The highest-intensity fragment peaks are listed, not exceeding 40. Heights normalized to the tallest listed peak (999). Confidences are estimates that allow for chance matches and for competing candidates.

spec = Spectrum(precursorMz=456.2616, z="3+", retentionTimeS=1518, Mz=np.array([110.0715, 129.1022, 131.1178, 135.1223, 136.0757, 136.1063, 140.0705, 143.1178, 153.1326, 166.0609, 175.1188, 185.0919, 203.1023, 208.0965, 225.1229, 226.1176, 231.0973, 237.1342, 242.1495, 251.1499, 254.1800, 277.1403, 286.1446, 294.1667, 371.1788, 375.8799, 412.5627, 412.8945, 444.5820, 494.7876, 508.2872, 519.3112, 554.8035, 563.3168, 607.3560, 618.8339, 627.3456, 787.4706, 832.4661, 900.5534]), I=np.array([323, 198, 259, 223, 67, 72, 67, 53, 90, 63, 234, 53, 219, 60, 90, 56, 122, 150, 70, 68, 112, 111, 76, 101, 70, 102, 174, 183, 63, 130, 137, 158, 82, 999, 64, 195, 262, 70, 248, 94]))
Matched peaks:
y1	175.1188
y4	508.2872
y5	607.3560
y7	832.4661
y8^2+	494.7876
y9^2+	563.3168
y9^3+	375.8799
y10^2+	627.3456
b2	242.1495
y9-17^2+	554.8035
y10-17^2+	618.8339
b2-17	225.1229
internal-PQ	226.1176
internal-HR	294.1667
imm H	110.0715
imm Y	136.0757
Likeliest peptide: LQHRPQVGYIR
Assignment confidence: 99%
Formula: C61H99N21O15
Calculated monoisotopic mass: 1365.7630 Da
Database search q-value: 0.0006

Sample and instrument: Source organism: Mus musculus. Experimental condition: treatment: pulsed SILAC heavy lysine diet. Digestion: trypsin. Ions fragmented via HCD.